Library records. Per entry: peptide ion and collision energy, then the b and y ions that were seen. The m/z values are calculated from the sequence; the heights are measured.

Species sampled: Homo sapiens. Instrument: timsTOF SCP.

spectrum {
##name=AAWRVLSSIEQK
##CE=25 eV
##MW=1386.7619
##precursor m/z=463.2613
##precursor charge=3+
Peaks
> m/z 485.262, i 88, ann b4
> m/z 517.298, i 82, ann y4
> m/z 530.311, i 20, ann y9 2+
> m/z 623.351, i 74, ann y10 2+
> m/z 658.870, i 100, ann y11 2+
> m/z 691.362, i 32, ann y6
> m/z 804.446, i 63, ann y7
}

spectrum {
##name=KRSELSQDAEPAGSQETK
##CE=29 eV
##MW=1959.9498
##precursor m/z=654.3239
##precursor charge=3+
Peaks
> m/z 409.206, i 85, ann y8 2+
> m/z 472.743, i 59, ann b8 2+
> m/z 501.278, i 14, ann b4
> m/z 505.262, i 59, ann y4
> m/z 508.262, i 100, ann b9 2+
> m/z 572.783, i 97, ann b10 2+
> m/z 592.294, i 44, ann y5
> m/z 614.362, i 46, ann b5
> m/z 720.352, i 40, ann y7
> m/z 817.405, i 45, ann y8
> m/z 944.480, i 44, ann b8
> m/z 1132.512, i 56, ann y11
}

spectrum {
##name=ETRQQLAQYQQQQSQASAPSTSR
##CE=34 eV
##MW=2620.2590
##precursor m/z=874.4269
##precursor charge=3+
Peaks
> m/z 262.151, i 75, ann y2
> m/z 450.231, i 56, ann y4
> m/z 547.283, i 44, ann y5
> m/z 560.273, i 66, ann y11 2+
> m/z 618.321, i 35, ann y6
> m/z 623.812, i 100, ann b10 2+
> m/z 643.316, i 49, ann b5
> m/z 705.353, i 29, ann y7
> m/z 751.871, i 75, ann b12 2+
> m/z 752.361, i 67, ann y14 2+
> m/z 756.400, i 52, ann b6
> m/z 776.390, i 48, ann y8
> m/z 815.900, i 68, ann b13 2+
> m/z 827.437, i 62, ann b7
> m/z 833.893, i 72, ann y15 2+
> m/z 859.416, i 88, ann b14 2+
> m/z 897.922, i 74, ann y16 2+
> m/z 904.448, i 59, ann y9
> m/z 933.440, i 49, ann y17 2+
> m/z 955.496, i 49, ann b8
> m/z 958.964, i 46, ann b16 2+
> m/z 991.480, i 41, ann y10
> m/z 1002.480, i 82, ann b17 2+
> m/z 1118.559, i 15, ann b9
}

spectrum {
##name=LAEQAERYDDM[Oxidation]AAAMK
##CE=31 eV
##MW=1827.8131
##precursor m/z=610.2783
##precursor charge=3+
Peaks
> m/z 278.153, i 37, ann y2
> m/z 314.171, i 22, ann b3
> m/z 349.190, i 21, ann y3
> m/z 399.709, i 38, ann b7 2+
> m/z 420.228, i 26, ann y4
> m/z 442.230, i 15, ann b4
> m/z 491.265, i 30, ann y5
> m/z 513.267, i 20, ann b5
> m/z 538.754, i 44, ann b9 2+
> m/z 594.263, i 27, ann y10 2+
> m/z 596.267, i 51, ann b10 2+
> m/z 638.300, i 13, ann y6
> m/z 658.784, i 42, ann y11 2+
> m/z 669.785, i 28, ann b11 2+
> m/z 694.303, i 31, ann y12 2+
> m/z 753.327, i 24, ann y7
> m/z 758.332, i 25, ann y13 2+
> m/z 822.853, i 100, ann y14 2+
> m/z 841.861, i 23, ann b15 2+
> m/z 858.372, i 30, ann y15 2+
> m/z 1187.518, i 14, ann y10
}